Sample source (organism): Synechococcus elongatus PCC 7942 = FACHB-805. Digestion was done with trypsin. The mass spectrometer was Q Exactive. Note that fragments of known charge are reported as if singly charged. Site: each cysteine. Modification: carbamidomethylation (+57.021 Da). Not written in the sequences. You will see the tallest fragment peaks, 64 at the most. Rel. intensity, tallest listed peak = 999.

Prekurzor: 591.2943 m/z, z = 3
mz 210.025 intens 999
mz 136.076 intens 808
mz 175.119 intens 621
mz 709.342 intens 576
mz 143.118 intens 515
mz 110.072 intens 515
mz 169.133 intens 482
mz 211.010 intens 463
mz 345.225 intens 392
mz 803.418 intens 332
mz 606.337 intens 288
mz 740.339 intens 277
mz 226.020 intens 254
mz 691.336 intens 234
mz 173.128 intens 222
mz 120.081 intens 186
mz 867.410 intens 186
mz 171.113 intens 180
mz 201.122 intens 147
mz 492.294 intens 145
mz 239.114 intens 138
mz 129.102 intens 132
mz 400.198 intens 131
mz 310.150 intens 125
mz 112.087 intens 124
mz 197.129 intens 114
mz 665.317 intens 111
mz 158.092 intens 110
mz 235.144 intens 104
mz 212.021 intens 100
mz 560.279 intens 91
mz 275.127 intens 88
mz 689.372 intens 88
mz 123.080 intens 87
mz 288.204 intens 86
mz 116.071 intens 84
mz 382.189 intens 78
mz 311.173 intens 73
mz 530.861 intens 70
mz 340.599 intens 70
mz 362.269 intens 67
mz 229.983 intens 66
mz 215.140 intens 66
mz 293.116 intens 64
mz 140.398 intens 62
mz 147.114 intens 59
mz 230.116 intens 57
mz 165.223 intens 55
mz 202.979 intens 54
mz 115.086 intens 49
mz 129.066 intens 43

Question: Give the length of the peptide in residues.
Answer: 15 residues in total.

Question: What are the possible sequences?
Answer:
* VYHHTAPVNM(+15.99)NFGIR (99%)

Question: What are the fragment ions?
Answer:
m/z 175.119: y1
m/z 288.204: y2
m/z 345.225: y3
m/z 492.294: y4
m/z 606.337: y5
m/z 867.410: y7
m/z 400.198: b3
m/z 709.342: b6
m/z 158.092: y1-NH3
m/z 689.372: y6-CH4SO
m/z 803.418: y7-CH4SO
m/z 382.189: b3-H2O
m/z 691.336: b6-H2O
m/z 235.144: a2
m/z 143.118: internal GI-CO
m/z 169.133: internal PV-CO
m/z 171.113: internal GI
m/z 197.129: internal PV
m/z 239.114: internal HT
m/z 275.127: internal HH
m/z 310.150: internal HTA
m/z 311.173: internal PVN
m/z 110.072: imm(H)
m/z 112.087: imm(R-NH3)
m/z 120.081: imm(F)
m/z 136.076: imm(Y)

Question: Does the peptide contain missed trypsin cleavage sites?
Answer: There are none.

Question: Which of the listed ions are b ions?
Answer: b3 and b6.

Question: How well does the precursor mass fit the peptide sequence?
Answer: Calculated m/z 591.2947 implies an error of -0.8 ppm.

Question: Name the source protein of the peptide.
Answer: Alanine-glyoxylate aminotransferase (Synpcc7942_2160, Q31L79), residues 257 to 271; the same sequence is also encoded elsewhere (other genes: 1).